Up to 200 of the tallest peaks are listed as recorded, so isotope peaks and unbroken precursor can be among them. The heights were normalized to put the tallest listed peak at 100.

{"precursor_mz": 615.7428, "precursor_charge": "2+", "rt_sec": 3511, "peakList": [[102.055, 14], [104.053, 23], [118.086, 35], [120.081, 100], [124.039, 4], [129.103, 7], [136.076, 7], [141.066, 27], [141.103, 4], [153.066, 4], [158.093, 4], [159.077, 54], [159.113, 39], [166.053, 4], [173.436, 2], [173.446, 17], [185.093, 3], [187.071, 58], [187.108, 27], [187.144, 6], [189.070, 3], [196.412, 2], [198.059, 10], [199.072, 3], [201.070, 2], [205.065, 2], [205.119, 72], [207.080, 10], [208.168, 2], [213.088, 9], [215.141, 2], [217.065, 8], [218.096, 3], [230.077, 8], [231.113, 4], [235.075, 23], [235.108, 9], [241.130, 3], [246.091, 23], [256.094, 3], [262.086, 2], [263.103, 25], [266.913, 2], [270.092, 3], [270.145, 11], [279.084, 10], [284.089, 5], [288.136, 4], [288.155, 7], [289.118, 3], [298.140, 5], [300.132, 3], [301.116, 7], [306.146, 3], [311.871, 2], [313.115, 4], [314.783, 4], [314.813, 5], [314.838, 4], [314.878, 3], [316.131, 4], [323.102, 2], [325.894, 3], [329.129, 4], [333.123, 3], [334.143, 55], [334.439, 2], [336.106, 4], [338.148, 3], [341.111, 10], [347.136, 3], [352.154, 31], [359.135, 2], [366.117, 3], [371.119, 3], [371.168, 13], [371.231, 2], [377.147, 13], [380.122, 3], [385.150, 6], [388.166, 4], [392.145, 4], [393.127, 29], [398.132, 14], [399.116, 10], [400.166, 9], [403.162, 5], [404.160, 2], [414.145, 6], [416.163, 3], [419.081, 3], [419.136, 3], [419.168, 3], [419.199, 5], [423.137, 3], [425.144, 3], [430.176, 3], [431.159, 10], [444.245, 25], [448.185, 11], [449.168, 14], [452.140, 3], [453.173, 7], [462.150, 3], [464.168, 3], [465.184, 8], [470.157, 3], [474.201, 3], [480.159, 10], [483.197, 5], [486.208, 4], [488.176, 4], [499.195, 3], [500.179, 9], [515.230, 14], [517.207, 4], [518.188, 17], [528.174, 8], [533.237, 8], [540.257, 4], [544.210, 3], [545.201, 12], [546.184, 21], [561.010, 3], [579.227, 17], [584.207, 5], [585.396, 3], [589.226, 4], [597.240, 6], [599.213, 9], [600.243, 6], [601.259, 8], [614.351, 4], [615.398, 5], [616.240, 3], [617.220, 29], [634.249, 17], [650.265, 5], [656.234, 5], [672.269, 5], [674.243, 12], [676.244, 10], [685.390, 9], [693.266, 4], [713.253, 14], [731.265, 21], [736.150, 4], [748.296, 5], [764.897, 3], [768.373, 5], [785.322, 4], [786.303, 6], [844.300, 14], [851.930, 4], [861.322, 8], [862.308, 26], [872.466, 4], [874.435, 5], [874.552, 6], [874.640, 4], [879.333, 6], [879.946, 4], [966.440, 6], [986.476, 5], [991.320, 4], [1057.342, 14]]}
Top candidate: GEFDNAGGMM[Oxidation]SV
Certainty: almost certain
Not ruled out: none close
PTMs: oxidation on M10
Molecular formula: C49H75N13O20S2
Cleavages seen: 8 of 11
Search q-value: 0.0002
Organism: Homo sapiens
Neutral mass: 1229.471 Da
Stretches of unproven order: G1-E2, N5-A6
Fragment matches:
m/z 102.055: immonium E
m/z 104.053: immonium M
m/z 118.086: y1
m/z 120.081: immonium F
m/z 159.077: a2
m/z 187.071: b2
m/z 187.108: y2-H2O
m/z 189.070: int GM
m/z 205.119: y2
m/z 207.080: int M[Oxidation]S-CO
m/z 217.065: int M[Oxidation]S-H2O
m/z 230.077: int DN
m/z 235.075: int M[Oxidation]S
m/z 235.108: int FD-CO
m/z 246.091: int GGM
m/z 263.103: int FD
m/z 279.084: int MM[Oxidation]
m/z 288.155: y3-CH4SO
m/z 300.132: int NAGG
m/z 301.116: int DNA
m/z 306.146: a3
m/z 316.131: b3-H2O
m/z 334.143: b3
m/z 336.106: int GMM[Oxidation]
m/z 352.154: y3
m/z 366.117: int MM[Oxidation]S
m/z 377.147: int FDN
m/z 392.145: int EFD
m/z 393.127: int GGMM[Oxidation]
m/z 419.199: y4-CH4SO
m/z 423.137: int GMM[Oxidation]S
m/z 431.159: b4-H2O
m/z 448.185: int FDNA
m/z 449.168: b4
m/z 465.184: y4-H2O
m/z 483.197: y4
m/z 533.237: y6-CH4SO
m/z 545.201: b5-H2O
m/z 546.184: b5-NH3
m/z 579.227: y6-H2O
m/z 597.240: y6
m/z 634.249: b6
m/z 650.265: y7-H2O
m/z 674.243: b7-NH3
m/z 731.265: b8-NH3
m/z 748.296: b8
m/z 861.322: b9-H2O
m/z 862.308: b9-NH3
m/z 879.333: b9

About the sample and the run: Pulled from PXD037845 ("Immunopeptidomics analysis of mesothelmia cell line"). The sample was taken from Homo sapiens. The peptides were not produced by a protease digestion step. Data were collected on Orbitrap Fusion.